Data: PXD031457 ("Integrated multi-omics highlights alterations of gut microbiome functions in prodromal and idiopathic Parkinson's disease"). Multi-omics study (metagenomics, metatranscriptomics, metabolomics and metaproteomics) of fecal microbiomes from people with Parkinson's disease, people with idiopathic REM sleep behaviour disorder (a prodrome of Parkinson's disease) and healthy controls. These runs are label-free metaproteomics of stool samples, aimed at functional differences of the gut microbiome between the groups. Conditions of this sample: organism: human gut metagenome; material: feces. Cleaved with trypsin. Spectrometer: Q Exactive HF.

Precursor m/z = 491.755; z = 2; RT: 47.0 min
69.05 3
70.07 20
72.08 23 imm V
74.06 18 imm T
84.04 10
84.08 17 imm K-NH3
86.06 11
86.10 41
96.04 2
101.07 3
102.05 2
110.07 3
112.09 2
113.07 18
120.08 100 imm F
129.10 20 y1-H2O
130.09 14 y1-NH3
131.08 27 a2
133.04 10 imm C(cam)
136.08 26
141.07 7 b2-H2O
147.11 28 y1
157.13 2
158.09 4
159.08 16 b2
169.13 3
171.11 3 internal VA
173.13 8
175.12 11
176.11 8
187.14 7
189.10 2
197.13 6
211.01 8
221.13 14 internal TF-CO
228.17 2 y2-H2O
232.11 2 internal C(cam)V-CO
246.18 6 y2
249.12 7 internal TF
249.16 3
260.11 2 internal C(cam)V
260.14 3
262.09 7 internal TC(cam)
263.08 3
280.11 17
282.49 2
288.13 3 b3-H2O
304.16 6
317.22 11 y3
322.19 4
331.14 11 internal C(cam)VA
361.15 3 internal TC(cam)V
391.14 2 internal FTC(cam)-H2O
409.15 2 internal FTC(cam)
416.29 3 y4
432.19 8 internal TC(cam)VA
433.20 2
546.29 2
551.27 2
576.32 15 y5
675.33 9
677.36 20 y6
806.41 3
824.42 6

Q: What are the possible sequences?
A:
* GTFTC(cam)VAVK | 99%

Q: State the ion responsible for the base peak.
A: Peak m/z 120.08 -> imm F: the immonium ion of phenylalanine.

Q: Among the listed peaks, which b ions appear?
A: b2.

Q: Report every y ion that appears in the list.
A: y1, y2, y3, y4, y5 and y6.